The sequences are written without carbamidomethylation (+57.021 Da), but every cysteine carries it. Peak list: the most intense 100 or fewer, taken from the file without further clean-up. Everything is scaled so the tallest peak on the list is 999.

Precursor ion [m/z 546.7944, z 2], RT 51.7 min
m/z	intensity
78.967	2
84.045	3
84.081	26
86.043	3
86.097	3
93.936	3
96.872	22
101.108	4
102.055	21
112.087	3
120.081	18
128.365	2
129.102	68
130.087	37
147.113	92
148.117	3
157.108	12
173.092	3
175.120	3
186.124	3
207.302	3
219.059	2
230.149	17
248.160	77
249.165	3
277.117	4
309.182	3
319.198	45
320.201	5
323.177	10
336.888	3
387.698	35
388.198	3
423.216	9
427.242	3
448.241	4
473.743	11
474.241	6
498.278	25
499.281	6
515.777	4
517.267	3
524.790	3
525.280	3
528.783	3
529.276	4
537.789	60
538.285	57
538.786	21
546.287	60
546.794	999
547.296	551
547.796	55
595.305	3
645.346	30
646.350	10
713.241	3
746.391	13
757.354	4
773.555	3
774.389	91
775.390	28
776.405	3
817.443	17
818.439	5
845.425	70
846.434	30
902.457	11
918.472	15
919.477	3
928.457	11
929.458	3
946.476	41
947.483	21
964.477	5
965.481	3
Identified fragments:
ion	m/z
y1 +K	147.113
y2 +T	248.160
y3 +A	319.198
y4 +E	448.241
y5 +F	595.305
b4	427.242
b5 +A	498.278
b6 +F	645.346
b6 2+	323.177
b7 +E	774.389
b7 2+	387.698
b8 +A	845.425
b8 2+	423.216
b9 +T	946.476
b9 2+	473.743
y1-H2O	129.102
y1-NH3	130.087
y2-H2O	230.149
y9-H2O	918.472
b9-H2O	928.457
a7	746.391
precursor-H2O 2+	537.789
precursor 2+	546.794
int. AT	173.092
int. FE	277.117
immonium E-H2O	84.045
immonium K-NH3	84.081
immonium K	101.108
immonium E	102.055
immonium R-NH3	112.087
immonium F	120.081
y1 iso1	148.117
y2 iso1	249.165
y3 iso1	320.201
b7 2+ iso1	388.198
b9 2+ iso1	474.241
b5 iso1	499.281
precursor 2+ iso1	547.296
precursor 2+ iso2	547.796
b6 iso1	646.350
b7 iso1	775.390
b8 iso1	846.434
y9-H2O iso1	919.477
b9-H2O iso1	929.458
b9 iso1	947.483
Match: RQAAAFEATK
Confidence in the match: confident, 99%
Mods: none | Formula: C47H77N15O15 | Share of listed intensity explained: 90% | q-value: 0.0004 | Order taken from the database: R1-A4

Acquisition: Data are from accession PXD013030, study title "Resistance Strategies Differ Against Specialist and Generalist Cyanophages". Experimental condition: organism: Synechococcus; treatment: cyanophage infection. The sample was digested using trypsin. The mass spectrometer used was Q Exactive, with HCD as the fragmentation method.